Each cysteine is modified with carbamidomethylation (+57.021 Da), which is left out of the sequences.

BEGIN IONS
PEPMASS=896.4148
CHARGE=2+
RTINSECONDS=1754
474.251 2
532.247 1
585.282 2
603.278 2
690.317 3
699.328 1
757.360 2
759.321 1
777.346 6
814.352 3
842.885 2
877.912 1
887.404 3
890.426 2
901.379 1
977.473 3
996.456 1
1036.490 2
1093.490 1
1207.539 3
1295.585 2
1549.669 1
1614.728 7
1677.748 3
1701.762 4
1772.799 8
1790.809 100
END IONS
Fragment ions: y4 at 474.251, y9 at 1036.490, y8-H2O at 890.426, p-H2O^2 at 887.404
Potential peptides:
1. GGGAGELDVQDFATPETK	60%
Observed mass: 1790.815 Da

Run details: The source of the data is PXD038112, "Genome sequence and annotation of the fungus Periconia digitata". Sampled organism(s): Periconia digitata. Recorded for this sample: strain: Y3 (CNCM I-4278); material: mycelium. The proteins were cleaved with trypsin. Acquisition instrument: timsTOF Pro.